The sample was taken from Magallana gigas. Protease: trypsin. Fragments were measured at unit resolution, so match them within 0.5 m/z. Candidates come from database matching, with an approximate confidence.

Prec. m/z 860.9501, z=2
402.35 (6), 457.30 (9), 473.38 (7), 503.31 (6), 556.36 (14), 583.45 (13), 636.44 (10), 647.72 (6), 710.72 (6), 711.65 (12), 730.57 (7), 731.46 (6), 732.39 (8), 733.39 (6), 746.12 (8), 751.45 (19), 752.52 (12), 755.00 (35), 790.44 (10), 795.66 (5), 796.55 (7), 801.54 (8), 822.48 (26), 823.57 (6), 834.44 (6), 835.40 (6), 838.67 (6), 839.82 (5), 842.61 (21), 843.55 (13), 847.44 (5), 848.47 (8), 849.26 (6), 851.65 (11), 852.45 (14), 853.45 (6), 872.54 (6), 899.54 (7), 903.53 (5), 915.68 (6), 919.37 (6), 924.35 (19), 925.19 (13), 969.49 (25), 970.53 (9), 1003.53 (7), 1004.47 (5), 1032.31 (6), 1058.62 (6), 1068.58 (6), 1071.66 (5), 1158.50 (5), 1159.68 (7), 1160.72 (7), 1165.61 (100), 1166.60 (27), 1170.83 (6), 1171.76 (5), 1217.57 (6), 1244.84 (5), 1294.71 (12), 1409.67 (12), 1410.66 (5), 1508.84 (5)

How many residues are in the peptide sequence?
It has 15 residues.

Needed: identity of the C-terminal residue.
R, that is, arginine.

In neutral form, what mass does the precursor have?
Mass (neutral) 1719.886 Da, computed as (m/z − 1.00728) × 2.

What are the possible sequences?
LVVDEPVFADYAQVR
Est. probability: 99%

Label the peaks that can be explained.
402.35 [y3], 473.38 [y4], 636.44 [y5], 751.45 [y6], 822.48 [y7], 969.49 [y8], 1068.58 [y9], 1165.61 [y10], 583.45 [y10^2], 1294.71 [y11], 1409.67 [y12], 1508.84 [y13], 755.00 [y13^2], 556.36 [b5], 752.52 [b7], 899.54 [b8], 746.12 [y13-H2O^2], 823.57 [y7 M+1], 1166.60 [y10 M+1], 1410.66 [y12 M+1]

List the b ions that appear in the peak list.
b5, b7 and b8.